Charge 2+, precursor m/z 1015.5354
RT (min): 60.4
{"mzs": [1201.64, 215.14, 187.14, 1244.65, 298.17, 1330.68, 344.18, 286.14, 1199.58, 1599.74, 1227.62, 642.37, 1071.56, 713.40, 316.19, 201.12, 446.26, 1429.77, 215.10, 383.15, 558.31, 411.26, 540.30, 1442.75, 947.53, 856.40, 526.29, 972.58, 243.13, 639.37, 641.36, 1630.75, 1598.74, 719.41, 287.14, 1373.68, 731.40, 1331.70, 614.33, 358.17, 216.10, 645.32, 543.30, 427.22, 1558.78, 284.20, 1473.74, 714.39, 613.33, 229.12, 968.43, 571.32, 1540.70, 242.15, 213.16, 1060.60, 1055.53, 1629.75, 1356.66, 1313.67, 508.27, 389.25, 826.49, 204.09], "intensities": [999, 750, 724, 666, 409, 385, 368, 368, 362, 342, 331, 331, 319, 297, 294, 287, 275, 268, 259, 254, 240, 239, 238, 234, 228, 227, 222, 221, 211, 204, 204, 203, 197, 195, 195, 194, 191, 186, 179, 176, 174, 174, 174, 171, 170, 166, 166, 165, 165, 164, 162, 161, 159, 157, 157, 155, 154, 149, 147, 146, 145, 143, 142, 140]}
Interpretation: TITLEVEPSDTIENVKAK(carb) (less likely, 20%) / TITLEVEPSDTIENVK(carb)AK (less likely, 20%)
Measured neutral mass: 2029.056 Da
Ions assigned, assuming the first: a2 187.14; b2 215.14; b3-H2O 298.17; b3 316.19; int. TLE 344.18; y3 389.25; b4-H2O 411.26; b5-H2O 540.30; b5 558.31; b6-H2O 639.37; y6 731.40; y11-NH3 1227.62; y11 1244.65; y12-NH3 1356.66; y12 1373.68

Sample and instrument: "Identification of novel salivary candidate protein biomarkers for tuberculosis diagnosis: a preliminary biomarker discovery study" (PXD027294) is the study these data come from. Organism(s): Homo sapiens. Experimental condition: material: saliva. Proteins were proteolysed with trypsin. Instrument: Q Exactive; fragmentation: HCD.